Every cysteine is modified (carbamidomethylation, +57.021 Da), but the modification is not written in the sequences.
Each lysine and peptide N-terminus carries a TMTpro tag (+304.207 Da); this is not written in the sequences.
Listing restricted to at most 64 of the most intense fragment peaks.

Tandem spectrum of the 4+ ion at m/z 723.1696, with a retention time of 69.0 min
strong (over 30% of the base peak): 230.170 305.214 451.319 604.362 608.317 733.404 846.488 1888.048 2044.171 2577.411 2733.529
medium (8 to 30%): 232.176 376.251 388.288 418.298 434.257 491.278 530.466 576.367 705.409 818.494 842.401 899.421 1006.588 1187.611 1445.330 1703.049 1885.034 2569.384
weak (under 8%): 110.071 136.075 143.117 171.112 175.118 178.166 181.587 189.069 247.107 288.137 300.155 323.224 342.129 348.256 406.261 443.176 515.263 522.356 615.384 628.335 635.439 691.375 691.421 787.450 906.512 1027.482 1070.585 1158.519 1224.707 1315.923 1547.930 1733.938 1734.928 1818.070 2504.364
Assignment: EGLELPEDEEEKKK
Confidence: near certain
Runners-up: n/a
PTMs: only the fixed ones | Intensity explained: 45% | Backbone bonds with an ion: 9 of 13 | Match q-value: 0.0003 | Observed mass: 2888.649 Da | Order not shown by the fragments: P6-E7
Fragment matches: 300.155 -> int(GLE); 305.214 -> intact tag; 342.129 -> int(PED); 406.261 -> a1; 434.257 -> b1; 451.319 -> y1; 491.278 -> b2; 576.367 -> a3; 604.362 -> b3; 705.409 -> a4; 733.404 -> b4; 818.494 -> a5; 846.488 -> b5; 1187.611 -> b8; 1315.923 -> y3; 1445.330 -> precursor++; 1703.049 -> y6; 1818.070 -> y7; 2044.171 -> y9

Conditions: Organism(s): Mus musculus. The sample: material: chondrocytes; extract: total protein (unenriched); fraction: 10. Protease used: trypsin. Instrument = Orbitrap Fusion Lumos.